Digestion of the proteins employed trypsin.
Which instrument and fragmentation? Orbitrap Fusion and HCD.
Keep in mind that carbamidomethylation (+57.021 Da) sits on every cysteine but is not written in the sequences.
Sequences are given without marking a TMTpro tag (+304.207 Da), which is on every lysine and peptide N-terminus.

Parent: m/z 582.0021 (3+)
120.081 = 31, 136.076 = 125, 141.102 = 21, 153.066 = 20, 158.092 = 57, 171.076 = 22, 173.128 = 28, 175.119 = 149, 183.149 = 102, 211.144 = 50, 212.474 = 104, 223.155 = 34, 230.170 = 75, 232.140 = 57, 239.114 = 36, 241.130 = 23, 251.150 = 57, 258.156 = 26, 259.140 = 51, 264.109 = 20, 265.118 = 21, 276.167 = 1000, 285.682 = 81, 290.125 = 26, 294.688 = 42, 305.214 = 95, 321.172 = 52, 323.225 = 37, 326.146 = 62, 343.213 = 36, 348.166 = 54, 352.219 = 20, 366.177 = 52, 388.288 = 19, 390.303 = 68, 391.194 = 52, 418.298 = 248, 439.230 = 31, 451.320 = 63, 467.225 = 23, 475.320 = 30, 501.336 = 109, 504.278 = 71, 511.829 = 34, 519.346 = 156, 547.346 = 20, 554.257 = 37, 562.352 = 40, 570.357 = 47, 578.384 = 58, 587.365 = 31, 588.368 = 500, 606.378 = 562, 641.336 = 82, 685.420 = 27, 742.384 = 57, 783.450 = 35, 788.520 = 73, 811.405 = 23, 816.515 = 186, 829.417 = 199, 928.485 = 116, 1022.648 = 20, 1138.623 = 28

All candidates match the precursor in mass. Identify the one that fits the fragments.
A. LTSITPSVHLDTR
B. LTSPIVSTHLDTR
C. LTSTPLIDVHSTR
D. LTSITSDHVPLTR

B, that is, LTSPIVSTHLDTR. Matched fragment ions of the b and y series: 10 for A, 14 for B, 6 for C and 6 for D.

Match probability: 99%
Fragment ions: y1-NH3 158.092; y1 175.119; int PI-CO 183.149; int PI 211.144; int HL-CO 223.155; int TH 239.114; int HL 251.150; y2-H2O 258.156; y2-NH3 259.140; y2 276.167; tag ion 305.214; y5++ 321.172; int STH 326.146; int HLD 366.177; a1 390.303; y3 391.194; b1 418.298; int STHL 439.230; int THLD 467.225; b2-H2O 501.336; y4 504.278; b2 519.346; a3 578.384; b3-H2O 588.368; b3 606.378; y5 641.336; b4-H2O 685.420; y6 742.384; a5 788.520; y7-H2O 811.405; b5 816.515; y7 829.417; y8 928.485; y10 1138.623